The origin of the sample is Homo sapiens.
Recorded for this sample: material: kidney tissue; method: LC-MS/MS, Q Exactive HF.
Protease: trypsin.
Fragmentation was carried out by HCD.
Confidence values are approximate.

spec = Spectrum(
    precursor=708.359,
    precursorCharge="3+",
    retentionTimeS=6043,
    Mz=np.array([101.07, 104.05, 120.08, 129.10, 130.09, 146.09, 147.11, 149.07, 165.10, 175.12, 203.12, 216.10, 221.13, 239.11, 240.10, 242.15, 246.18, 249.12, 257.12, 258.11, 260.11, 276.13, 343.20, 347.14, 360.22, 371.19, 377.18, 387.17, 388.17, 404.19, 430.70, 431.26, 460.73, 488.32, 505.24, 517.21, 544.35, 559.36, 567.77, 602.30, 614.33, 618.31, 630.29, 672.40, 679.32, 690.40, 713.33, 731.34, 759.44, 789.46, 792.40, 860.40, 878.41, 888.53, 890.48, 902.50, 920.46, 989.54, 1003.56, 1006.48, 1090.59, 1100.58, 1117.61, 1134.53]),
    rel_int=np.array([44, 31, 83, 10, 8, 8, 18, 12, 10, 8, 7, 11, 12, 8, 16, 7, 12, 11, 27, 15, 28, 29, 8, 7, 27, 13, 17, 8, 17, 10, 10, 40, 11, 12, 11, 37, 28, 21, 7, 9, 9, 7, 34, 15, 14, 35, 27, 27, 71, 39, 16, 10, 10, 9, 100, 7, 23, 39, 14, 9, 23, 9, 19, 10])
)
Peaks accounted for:
- Q immonium, 101.07
- M immonium, 104.05
- F immonium, 120.08
- y1-H2O, 129.10
- y1-NH3, 130.09
- y1, 147.11
- internal SQ, 216.10
- internal TF-CO, 221.13
- internal QE-H2O, 240.10
- internal QI, 242.15
- y2, 246.18
- internal TF, 249.12
- internal QQ, 257.12
- internal QE, 258.11
- b2, 260.11
- internal FQ, 276.13
- y3-NH3, 343.20
- internal MSQ, 347.14
- y3, 360.22
- internal QEI, 371.19
- internal TFQ, 377.18
- b3, 388.17
- internal FQQ, 404.19
- y4, 431.26
- internal TFQQ, 505.24
- b4, 517.21
- y5, 544.35
- a5, 602.30
- y11-H2O²⁺, 614.33
- b5, 630.29
- y6, 672.40
- b6-H2O, 713.33
- b6, 731.34
- y7, 759.44
- b7-H2O, 860.40
- b7, 878.41
- y8, 890.48
- y9, 989.54
- y10-NH3, 1100.58
- y10, 1117.61
- b9, 1134.53
Call: MQQEITFQQVMSQIANVK
Probability correct: 0.99
PTMs: none | Share of listed intensity explained: 75% | Backbone bonds with an ion: 16 of 17 | Protein: Mitochondrial calcium uniporter regulator 1 (MCUR1, Q96AQ8) | Organism: Homo sapiens | Precursor neutral mass: 2122.055 Da | Order not fixed by the main ion series: M1-Q2